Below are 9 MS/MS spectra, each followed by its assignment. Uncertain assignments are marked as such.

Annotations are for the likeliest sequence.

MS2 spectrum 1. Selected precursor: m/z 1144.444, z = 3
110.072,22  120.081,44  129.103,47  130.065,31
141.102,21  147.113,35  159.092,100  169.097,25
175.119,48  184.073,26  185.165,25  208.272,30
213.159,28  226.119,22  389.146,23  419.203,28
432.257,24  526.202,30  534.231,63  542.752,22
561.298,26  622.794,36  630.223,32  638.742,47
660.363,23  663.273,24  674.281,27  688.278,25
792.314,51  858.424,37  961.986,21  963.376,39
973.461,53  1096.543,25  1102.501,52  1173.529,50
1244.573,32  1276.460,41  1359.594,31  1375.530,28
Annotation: 147.113 -> y1, 432.257 -> y3, 561.298 -> y4, 660.363 -> y5, 419.203 -> b3, 534.231 -> b4, 663.273 -> b5, 792.314 -> b6, 963.376 -> b8, 129.103 -> y1-H2O, 858.424 -> y7-H3PO4, 973.461 -> y8-H3PO4, 1102.501 -> y9-H3PO4, 1173.529 -> y10-H3PO4, 1244.573 -> y11-H3PO4, 622.794 -> y11-H3PO4 2+, 1359.594 -> y12-H3PO4, 1276.460 -> b11-H3PO4, 638.742 -> b11-H3PO4 2+, 1375.530 -> b12-H3PO4, 688.278 -> b12-H3PO4 2+, 185.165 -> int VL-CO, 213.159 -> int VL, 389.146 -> int DSW, 120.081 -> imm. F, 159.092 -> imm. W
Potential peptides:
1) RFDDEEGNES(+79.97)DVLDSWDAAEDS(+79.97)EVEREK | 0.99
Formula: C134H201N37O65P2 | Calculated mass: 3430.3035 Da | Bond coverage: 9 of 27 | Protein's organism: Neurospora crassa

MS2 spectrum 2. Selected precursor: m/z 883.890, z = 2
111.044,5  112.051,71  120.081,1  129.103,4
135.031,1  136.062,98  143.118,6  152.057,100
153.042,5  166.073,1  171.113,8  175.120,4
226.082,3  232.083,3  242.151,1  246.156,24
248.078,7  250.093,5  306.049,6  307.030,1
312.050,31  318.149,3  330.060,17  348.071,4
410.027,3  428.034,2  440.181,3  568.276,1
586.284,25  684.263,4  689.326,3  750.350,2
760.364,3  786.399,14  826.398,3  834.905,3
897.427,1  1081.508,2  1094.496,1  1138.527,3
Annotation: 175.120 -> y1, 246.156 -> y2, 171.113 -> b2, 242.151 -> b3, 1138.527 -> b13, 689.326 -> y7-H3PO4, 760.364 -> y8-H3PO4, 897.427 -> y9-H3PO4, 1081.508 -> y11-H3PO4, 143.118 -> a2, 834.905 -> prec-H3PO4 2+
Potential peptides:
1) AVASTTGPSHAASTS(+79.97)DAR | 0.35
2) AVASTTGPSHAAS(+79.97)TSDAR | 0.35
3) AVASTTGPSHAAST(+79.97)SDAR | 0.20
Positional isomers that this scan does not fully resolve.
Protein's organism: Neurospora crassa

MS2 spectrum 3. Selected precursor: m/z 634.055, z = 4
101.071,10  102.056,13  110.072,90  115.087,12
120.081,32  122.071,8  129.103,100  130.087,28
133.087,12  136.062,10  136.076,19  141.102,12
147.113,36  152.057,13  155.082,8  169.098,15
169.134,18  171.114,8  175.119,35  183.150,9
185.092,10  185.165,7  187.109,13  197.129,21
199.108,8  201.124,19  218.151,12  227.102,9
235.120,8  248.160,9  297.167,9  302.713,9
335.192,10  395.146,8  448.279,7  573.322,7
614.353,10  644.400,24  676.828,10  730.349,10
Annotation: 147.113 -> y1, 248.160 -> y2, 335.192 -> y3, 448.279 -> y4, 644.400 -> y6, 395.146 -> b3, 129.103 -> y1-H2O, 130.087 -> y1-NH3, 297.167 -> b3-H3PO4, 676.828 -> b13-H3PO4 2+, 102.056 -> imm. E, 110.072 -> imm. H
Potential peptides:
1) ARS(+79.97)PERLESTGADNSTHPVISTK | 0.85
2) other | 0.15
Formula: C101H170N33O41P | Calculated mass: 2532.1970 Da | Bond coverage: 6 of 22 | Protein's organism: Neurospora crassa

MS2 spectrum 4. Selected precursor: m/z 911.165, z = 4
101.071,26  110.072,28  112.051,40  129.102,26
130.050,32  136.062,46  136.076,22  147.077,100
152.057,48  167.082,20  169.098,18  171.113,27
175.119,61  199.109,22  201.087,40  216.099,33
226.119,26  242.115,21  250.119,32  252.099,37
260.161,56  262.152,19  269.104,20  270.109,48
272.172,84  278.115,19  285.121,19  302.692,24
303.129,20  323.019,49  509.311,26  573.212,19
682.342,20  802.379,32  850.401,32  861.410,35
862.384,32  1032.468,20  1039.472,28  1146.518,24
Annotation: 175.119 -> y1, 802.379 -> y7, 1032.468 -> y9, 1146.518 -> y10, 850.401 -> y15 2+, 201.087 -> b2, 270.109 -> b3-H2O, 242.115 -> int SGP, 285.121 -> int SSQ-H2O, 303.129 -> int SSQ, 101.071 -> imm. Q, 110.072 -> imm. H
Potential peptides:
1) (+42.01)-ASSQPTSSGPILDSPPS(+79.97)PNPQSQLNTETSSSQHR | 0.20
2) (+42.01)-ASSQPTSSGPILDS(+79.97)PPSPNPQSQLNTETSSSQHR | 0.20
3) other | 0.60
Positional isomers that this scan does not fully resolve.

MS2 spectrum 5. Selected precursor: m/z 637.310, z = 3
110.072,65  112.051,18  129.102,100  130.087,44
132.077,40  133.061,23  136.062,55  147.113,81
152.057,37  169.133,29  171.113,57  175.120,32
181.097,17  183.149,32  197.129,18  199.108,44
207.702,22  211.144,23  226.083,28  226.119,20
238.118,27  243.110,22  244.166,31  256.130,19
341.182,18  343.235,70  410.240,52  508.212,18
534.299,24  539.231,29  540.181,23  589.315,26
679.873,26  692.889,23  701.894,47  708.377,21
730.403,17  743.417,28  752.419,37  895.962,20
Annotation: 147.113 -> y1, 343.235 -> y3, 211.144 -> b2, 129.102 -> y1-H2O, 130.087 -> y1-NH3, 183.149 -> a2
Potential peptides:
1) IPTGPAATSRPVS(+79.97)T(+79.97)APVK | 0.15
2) IPT(+79.97)GPAATSRPVS(+79.97)TAPVK | 0.10
3) IPTGPAATS(+79.97)RPVS(+79.97)TAPVK | 0.05
4) IPT(+79.97)GPAATSRPVST(+79.97)APVK | 0.05
5) other | 0.65
Positional isomers that this scan does not fully resolve.

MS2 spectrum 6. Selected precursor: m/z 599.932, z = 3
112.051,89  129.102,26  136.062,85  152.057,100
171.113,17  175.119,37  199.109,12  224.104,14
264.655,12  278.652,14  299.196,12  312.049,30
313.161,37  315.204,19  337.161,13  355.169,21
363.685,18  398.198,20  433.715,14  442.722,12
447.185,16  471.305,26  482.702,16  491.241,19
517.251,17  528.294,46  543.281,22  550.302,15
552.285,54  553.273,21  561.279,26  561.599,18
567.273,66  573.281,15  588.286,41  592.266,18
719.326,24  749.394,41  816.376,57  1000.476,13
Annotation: 175.119 -> y1, 517.251 -> y5, 588.286 -> y6, 719.326 -> y7, 816.376 -> y8, 278.652 -> b4 2+, 313.161 -> b5-H3PO4 2+, 363.685 -> b6-H3PO4 2+, 447.185 -> b7-H2O 2+, 442.722 -> b8-H3PO4 2+, 482.702 -> b8-H2O 2+, 567.273 -> prec-H3PO4 3+
Potential peptides:
1) NRRES(+79.97)TSAPMAGGNNR | 0.80
2) NRREST(+79.97)SAPMAGGNNR | 0.10
3) NRRESTS(+79.97)APMAGGNNR | 0.05
Positional isomers that this scan does not fully resolve.
Protein's organism: Neurospora crassa

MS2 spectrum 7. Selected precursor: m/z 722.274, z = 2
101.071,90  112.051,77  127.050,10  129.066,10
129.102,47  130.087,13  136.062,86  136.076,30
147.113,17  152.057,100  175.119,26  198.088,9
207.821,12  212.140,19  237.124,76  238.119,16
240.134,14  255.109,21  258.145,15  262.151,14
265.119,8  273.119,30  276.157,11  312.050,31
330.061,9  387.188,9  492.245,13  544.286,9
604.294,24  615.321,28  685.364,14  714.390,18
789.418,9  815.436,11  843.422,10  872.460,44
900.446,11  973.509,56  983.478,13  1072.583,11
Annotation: 147.113 -> y1, 276.157 -> y2, 604.294 -> y6, 265.119 -> b2, 129.102 -> y1-H2O, 130.087 -> y1-NH3, 258.145 -> y2-H2O, 387.188 -> y3-H2O, 843.422 -> y9-H3PO4, 900.446 -> y10-H3PO4, 237.124 -> a2, 136.076 -> imm. Y
Potential peptides:
1) TYT(+79.97)GGS(+79.97)IGAAEEK | 0.90
2) T(+79.97)YTGGS(+79.97)IGAAEEK | 0.10
Positional isomers that this scan does not fully resolve.
Formula: C54H88N14O28P2 | Calculated mass: 1442.5368 Da | Bond coverage: 4 of 12 | Protein's organism: Neurospora crassa

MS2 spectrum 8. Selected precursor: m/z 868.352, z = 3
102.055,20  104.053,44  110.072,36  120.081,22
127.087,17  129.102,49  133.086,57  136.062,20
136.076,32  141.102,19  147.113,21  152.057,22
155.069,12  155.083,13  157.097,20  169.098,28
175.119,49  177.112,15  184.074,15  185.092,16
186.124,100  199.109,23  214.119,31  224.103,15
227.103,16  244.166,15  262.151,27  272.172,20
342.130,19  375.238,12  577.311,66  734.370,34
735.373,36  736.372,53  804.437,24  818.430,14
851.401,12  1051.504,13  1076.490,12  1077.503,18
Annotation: no ion series assigned
Potential peptides: no reliable match

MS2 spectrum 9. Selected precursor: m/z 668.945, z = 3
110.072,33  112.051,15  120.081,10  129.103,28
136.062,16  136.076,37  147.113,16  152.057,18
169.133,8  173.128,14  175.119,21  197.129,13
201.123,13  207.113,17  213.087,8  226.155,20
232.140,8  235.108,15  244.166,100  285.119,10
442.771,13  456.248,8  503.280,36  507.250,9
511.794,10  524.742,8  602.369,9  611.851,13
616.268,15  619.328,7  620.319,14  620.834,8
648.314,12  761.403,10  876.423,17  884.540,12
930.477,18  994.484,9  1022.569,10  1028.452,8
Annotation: 175.119 -> y1, 648.314 -> y6, 761.403 -> y7, 876.423 -> y8, 507.250 -> y9 2+, 110.072 -> imm. H
Potential peptides:
1) RTS(+79.97)ESAS(+79.97)IHDLTMSGPR | 0.20
2) RTSES(+79.97)AS(+79.97)IHDLTMSGPR | 0.20
3) RTS(+79.97)ES(+79.97)ASIHDLTMSGPR | 0.15
4) RT(+79.97)SESAS(+79.97)IHDLTMSGPR | 0.15
5) other | 0.30
Positional isomers that this scan does not fully resolve.

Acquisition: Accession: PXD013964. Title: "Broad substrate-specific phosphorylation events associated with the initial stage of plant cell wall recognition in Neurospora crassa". The sample was prepared from Neurospora crassa. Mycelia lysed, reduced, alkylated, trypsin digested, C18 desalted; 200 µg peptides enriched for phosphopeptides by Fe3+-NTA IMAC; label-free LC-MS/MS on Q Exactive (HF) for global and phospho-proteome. Proteolytic enzyme: trypsin.